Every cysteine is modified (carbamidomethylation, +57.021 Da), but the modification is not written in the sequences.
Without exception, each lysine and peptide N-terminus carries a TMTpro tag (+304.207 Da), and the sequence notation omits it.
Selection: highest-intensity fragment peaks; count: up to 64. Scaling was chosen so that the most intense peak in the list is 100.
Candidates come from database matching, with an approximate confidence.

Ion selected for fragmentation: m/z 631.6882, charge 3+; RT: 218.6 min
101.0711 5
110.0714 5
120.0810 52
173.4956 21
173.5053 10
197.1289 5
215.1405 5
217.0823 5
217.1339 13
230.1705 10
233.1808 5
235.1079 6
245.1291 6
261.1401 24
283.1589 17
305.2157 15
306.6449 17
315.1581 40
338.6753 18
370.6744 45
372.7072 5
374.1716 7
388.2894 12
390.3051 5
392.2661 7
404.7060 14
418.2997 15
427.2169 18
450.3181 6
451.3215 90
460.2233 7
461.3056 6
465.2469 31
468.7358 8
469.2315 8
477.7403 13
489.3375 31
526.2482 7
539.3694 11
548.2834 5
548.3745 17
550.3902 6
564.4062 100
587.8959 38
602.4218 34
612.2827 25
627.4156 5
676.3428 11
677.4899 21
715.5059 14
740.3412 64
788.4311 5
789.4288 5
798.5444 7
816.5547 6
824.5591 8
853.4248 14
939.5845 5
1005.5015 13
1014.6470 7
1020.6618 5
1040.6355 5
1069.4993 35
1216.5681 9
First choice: CM[Oxidation]QLTDFILK
Posterior probability: 0.99
PTMs: oxidation on M2; Molecular formula: C72[13C]14H143N15[15N]4O23S2; Calculated mass: 1892.0397 Da; Error: +1.6 ppm; Intensity explained: 49%; Backbone bonds with an ion: 9 of 9; Neutral mass: 1892.043 Da
Peak annotations:
101.0711 5 imm Q
110.0714 5 ?
120.0810 52 imm F
173.4956 21 ?
173.5053 10 ?
197.1289 5 internal-LT-H2O
215.1405 5 internal-LT
217.0823 5 internal-TD
217.1339 13 ?
230.1705 10 ?
233.1808 5 ?
235.1079 6 ?
245.1291 6 ?
261.1401 24 ?
283.1589 17 ?
305.2157 15 tag ion
306.6449 17 ?
315.1581 40 ?
338.6753 18 ?
370.6744 45 ?
372.7072 5 ?
374.1716 7 ?
388.2894 12 ?
390.3051 5 ?
392.2661 7 ?
404.7060 14 ?
418.2997 15 ?
427.2169 18 ?
450.3181 6 ?
451.3215 90 y_1
460.2233 7 ?
461.3056 6 ?
465.2469 31 b_1
468.7358 8 ?
469.2315 8 ?
477.7403 13 ?
489.3375 31 ?
526.2482 7 ?
539.3694 11 ?
548.2834 5 b_2-CH4SO
548.3745 17 ?
550.3902 6 ?
564.4062 100 y_2
587.8959 38 ?
602.4218 34 ?
612.2827 25 b_2
627.4156 5 ?
676.3428 11 b_3-CH4SO
677.4899 21 y_3
715.5059 14 ?
740.3412 64 b_3
788.4311 5 ?
789.4288 5 b_4-CH4SO
798.5444 7 ?
816.5547 6 ?
824.5591 8 y_4
853.4248 14 b_4
939.5845 5 y_5
1005.5015 13 b_6-CH4SO
1014.6470 7 ?
1020.6618 5 ?
1040.6355 5 y_6
1069.4993 35 b_6
1216.5681 9 b_7

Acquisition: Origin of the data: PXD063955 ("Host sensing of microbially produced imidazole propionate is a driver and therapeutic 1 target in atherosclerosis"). Sample from Mus musculus. The protein sample was treated with trypsin for digestion. The mass spectrometer used was Orbitrap Fusion, with HCD as the fragmentation method.